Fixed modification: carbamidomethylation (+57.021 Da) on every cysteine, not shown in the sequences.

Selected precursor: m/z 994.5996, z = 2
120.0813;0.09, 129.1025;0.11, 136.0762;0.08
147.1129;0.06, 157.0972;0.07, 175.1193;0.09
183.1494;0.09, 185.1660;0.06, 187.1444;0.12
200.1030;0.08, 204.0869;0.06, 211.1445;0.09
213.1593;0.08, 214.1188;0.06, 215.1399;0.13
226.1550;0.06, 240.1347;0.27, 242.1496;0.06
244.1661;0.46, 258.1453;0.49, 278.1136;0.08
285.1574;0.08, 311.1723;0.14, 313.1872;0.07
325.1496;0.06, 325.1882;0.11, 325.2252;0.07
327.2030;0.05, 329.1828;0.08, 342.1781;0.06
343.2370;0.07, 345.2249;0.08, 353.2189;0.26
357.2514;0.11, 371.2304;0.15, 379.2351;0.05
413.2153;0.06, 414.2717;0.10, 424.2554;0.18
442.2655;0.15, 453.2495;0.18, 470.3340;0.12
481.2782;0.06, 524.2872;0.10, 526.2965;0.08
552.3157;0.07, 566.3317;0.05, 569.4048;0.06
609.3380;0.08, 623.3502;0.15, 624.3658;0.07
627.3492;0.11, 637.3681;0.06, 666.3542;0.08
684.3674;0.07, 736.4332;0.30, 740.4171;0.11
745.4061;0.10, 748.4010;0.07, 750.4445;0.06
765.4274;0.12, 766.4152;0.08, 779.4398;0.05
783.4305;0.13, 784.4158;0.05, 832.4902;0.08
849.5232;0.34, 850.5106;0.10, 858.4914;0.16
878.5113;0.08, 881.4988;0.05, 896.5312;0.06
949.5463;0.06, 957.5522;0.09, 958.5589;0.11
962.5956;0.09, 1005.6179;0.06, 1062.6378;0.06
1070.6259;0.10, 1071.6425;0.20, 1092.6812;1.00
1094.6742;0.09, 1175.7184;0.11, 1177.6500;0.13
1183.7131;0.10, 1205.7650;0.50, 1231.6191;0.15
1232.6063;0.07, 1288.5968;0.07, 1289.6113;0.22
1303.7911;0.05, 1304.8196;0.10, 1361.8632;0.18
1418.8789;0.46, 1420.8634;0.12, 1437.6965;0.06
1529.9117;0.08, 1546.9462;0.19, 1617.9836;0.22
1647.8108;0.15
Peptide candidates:
1. GVTIAQGGVLPNIQAVLLPK (prob. 0.99)
Modified residues: none
Formula: C91H158N24O25
Precursor error: +0.8 ppm
Matched intensity: 62%
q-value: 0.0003
Precursor neutral mass: 1987.185 Da
Order taken from the database: G1-V2, P11-A15
Annotated peaks: a2 129.1025, y1 147.1129, b2 157.0972, LP-CO internal 183.1494, VL-CO internal 185.1660, TI-CO internal 187.1444, AQ internal 200.1030, LP internal 211.1445, VL internal 213.1593, GGV internal 214.1188, TI internal 215.1399, y2-H2O 226.1550, b3-H2O 240.1347, IQ internal 242.1496, y2 244.1661, b3 258.1453, IAQ internal 313.1872, LPN internal 325.1882, GGVL internal 327.2030, QGGV internal 342.1781, a4 343.2370, b4-H2O 353.2189, y3 357.2514, b4 371.2304, a5 414.2717, b5-H2O 424.2554, b5 442.2655, PNIQ internal 453.2495, y4 470.3340, PNIQA internal 524.2872, b6-H2O 552.3157, y5 569.4048, b7-H2O 609.3380, PNIQAV internal 623.3502, b7 627.3492, b8-H2O 666.3542, b8 684.3674, b9-H2O 765.4274, b9-NH3 766.4152, b9 783.4305, b10-H2O 878.5113, b10 896.5312, y10 1092.6812, y11 1205.7650, y12 1304.8196, y13 1361.8632, y14 1418.8789, y15-NH3 1529.9117, y15 1546.9462, y16 1617.9836

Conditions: The origin of the sample is Danio rerio. Recorded for this sample: material: gastrointestinal tract. Digested with trypsin. For these measurements the instrument was Q Exactive HF and fragmentation was done by HCD.